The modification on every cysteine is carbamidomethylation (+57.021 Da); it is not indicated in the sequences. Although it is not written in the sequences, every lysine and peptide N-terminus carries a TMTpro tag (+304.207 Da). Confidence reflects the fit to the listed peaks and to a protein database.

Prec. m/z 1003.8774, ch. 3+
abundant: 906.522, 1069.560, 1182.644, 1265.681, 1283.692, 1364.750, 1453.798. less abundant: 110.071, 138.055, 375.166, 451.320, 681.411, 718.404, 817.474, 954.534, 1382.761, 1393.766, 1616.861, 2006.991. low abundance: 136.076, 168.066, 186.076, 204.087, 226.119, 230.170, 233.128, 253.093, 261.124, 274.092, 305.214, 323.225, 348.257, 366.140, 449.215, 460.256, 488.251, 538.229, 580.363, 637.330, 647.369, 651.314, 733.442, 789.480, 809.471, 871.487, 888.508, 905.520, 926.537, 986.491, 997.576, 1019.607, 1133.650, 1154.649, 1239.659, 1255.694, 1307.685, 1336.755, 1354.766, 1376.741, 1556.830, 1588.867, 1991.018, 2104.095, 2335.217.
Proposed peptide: NLDAVHDITVAYPYNIPQTEK, probability 99%
Modified residues: only the fixed ones | Calculated mass: 3008.6104 Da | Intensity explained: 86% | Backbone bonds with an ion: 17 of 20 | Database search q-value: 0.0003 | Taxon: Rattus norvegicus
Fragment matches: 110.071 is immonium H, 136.076 is immonium Y, 226.119 is int(PQ), 233.128 is int(YP-CO), 253.093 is int(HD), 261.124 is int(YP), 305.214 is intact tag, 375.166 is int(PYN), 451.320 is y1, 488.251 is int(PYNI), 538.229 is int(YPYN), 580.363 is y2, 647.369 is b3, 681.411 is y3, 718.404 is b4, 789.480 is a5, 809.471 is y4, 817.474 is b5, 888.508 is y5-H2O, 906.522 is y5, 926.537 is a6, 954.534 is b6, 1019.607 is y6, 1069.560 is b7, 1133.650 is y7, 1154.649 is a8, 1182.644 is b8, 1255.694 is a9, 1265.681 is b9-H2O, 1283.692 is b9, 1354.766 is a10, 1364.750 is b10-H2O, 1376.741 is y9-NH3, 1382.761 is b10, 1393.766 is y9, 1453.798 is b11, 1556.830 is y10, 1588.867 is a12, 1616.861 is b12, 1991.018 is b15, 2104.095 is b16

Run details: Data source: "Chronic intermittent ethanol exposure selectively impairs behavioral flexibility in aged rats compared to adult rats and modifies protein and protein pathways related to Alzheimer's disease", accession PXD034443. Sample: Rattus norvegicus. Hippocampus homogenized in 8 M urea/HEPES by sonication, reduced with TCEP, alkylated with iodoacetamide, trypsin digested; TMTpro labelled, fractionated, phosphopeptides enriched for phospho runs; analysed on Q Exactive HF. Cleaved with trypsin. The instrument was Q Exactive HF.